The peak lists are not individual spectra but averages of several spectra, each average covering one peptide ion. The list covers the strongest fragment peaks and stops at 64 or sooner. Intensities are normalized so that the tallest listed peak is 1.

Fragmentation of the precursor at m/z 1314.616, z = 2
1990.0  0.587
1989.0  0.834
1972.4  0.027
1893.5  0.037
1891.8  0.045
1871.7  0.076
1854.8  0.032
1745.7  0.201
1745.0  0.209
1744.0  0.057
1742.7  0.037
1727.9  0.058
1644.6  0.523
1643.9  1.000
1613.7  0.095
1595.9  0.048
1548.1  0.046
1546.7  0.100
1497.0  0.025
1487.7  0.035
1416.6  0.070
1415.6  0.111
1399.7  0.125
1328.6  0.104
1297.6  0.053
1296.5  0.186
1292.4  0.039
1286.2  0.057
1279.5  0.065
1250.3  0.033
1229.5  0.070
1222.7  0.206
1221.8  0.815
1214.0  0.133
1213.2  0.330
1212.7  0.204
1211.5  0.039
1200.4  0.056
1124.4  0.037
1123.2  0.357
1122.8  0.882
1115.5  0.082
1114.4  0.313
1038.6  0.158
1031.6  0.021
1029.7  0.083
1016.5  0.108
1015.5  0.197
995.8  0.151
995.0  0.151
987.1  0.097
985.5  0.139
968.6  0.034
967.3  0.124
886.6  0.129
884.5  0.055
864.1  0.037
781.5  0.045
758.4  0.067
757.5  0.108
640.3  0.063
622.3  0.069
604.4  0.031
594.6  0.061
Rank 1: GEPTPASPFTPFADVVEEYQQYR (99%)
Monoisotopic mass: 2627.2180 Da
Share of listed intensity explained: 71%
Backbone bonds with an ion: 16 of 22
Taxon: Escherichia coli
Labelled peaks: 622.3: b7-H2O | 640.3: b7 | 757.5: y5 | 758.4: y5 M+1 | 864.1: y14-H2O++ | 884.5: b9 | 886.6: y6 | 967.3: b10-H2O | 985.5: b10 | 995.0: y16++ | 1015.5: y7 | 1016.5: y7 M+1 | 1029.7: y17-H2O++ | 1038.6: y17++ | 1114.4: y8 | 1115.5: y8 M+1 | 1122.8: y19++ | 1211.5: b12-H2O | 1212.7: y21-H2O++ or b12-NH3 | 1221.8: y21++ | 1229.5: b12 | 1286.2: y22++ | 1328.6: y10 | 1399.7: y11 | 1415.6: b14 | 1416.6: b14 M+1 | 1546.7: y12 | 1595.9: b16-H2O | 1613.7: b16 | 1643.9: y13 | 1727.9: y14-NH3 | 1742.7: b17 | 1745.0: y14 | 1891.8: y15 | 1989.0: y16 | 1990.0: y16 M+1

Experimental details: The origin of the sample is Escherichia coli. Fragmentation = CID. Expect fragment mass errors of up to 0.5 m/z.